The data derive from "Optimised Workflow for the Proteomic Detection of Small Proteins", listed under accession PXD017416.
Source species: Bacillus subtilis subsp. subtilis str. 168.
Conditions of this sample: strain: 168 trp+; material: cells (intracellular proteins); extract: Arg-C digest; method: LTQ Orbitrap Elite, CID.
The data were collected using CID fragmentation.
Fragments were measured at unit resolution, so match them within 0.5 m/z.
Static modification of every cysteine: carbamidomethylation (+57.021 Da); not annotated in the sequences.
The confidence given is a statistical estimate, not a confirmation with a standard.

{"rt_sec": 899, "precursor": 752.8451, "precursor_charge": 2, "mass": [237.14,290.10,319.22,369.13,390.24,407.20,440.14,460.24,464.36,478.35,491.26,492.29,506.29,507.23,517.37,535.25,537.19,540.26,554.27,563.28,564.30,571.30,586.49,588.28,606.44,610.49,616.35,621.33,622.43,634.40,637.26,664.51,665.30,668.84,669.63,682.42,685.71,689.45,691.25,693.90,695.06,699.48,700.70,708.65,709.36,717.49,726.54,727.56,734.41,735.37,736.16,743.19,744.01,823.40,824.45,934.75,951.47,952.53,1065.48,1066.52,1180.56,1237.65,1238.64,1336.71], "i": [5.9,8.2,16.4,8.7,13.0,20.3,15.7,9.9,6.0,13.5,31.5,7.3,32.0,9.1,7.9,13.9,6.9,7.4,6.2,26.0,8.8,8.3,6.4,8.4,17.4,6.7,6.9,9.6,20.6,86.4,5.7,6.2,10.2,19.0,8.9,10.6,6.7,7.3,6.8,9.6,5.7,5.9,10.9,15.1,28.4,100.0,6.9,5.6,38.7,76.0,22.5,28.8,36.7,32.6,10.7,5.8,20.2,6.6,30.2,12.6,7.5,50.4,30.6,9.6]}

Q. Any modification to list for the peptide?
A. No reportable modification.

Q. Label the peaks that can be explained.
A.
319.22 → y_3 +GSR
390.24 → y_4 +A
491.26 → y_5 +T
622.43 → y_6 +M
709.36 → y_7 +S
823.40 → y_8 +N
951.47 → y_9 +Q
1065.48 → y_10 +N
1180.56 → y_11 +D
1237.65 → y_12 +G
1336.71 → y_13 +V
668.84 → y_13++
717.49 → y_14++ +P
440.14 → b_5
554.27 → b_6 +N
682.42 → b_7 +Q
691.25 → y_7-H2O
537.19 → b_6-NH3
665.30 → b_7-NH3
744.01 → p-H2O++
492.29 → y_5 M+1
824.45 → y_8 M+1
952.53 → y_9 M+1
1066.52 → y_10 M+1
1238.64 → y_12 M+1

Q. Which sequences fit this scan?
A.
* APVGDNQNSMTAGSR	99%

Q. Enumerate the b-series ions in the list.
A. b5, b6 and b7.

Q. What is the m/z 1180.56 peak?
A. At m/z 1180.56: y_11, corresponding to the last 11 residues (DNQNSMTAGSR), charge 1+.

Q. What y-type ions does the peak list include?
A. y3, y4, y5, y6, y7, y8, y9, y10, y11, y12, y13 and y14.